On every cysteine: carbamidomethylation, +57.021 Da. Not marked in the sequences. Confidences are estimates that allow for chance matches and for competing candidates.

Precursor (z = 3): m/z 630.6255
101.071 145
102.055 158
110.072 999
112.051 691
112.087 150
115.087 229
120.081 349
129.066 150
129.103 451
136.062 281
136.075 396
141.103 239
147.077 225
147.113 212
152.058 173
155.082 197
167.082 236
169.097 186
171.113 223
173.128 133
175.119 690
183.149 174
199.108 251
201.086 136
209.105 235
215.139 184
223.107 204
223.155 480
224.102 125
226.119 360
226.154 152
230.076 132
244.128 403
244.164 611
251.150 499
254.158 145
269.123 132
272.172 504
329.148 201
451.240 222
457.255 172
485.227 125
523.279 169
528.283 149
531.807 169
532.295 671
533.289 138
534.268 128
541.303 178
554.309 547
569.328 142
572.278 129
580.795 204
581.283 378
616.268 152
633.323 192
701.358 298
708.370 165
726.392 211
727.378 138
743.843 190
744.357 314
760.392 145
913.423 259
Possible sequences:
1. LGFPS(ph)PQNPGNPSSTGPR [40%]
2. LGFPSPQNPGNPSS(ph)TGPR [5%]
3. LGFPSPQNPGNPS(ph)STGPR [5%]
Measured neutral mass: 1888.855 Da
Fragment matches, assuming the first: y1+ = 175.119, y2+ = 272.172, y7+ = 701.358, b2+ = 171.113, Imm-Q = 101.071, Imm-R-NH3 = 112.087, Imm-F = 120.081

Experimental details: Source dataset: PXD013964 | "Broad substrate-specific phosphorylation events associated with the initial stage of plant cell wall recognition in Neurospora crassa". The sample was obtained from Neurospora crassa. Proteins were digested with trypsin. What were the spectra measured on? Q Exactive.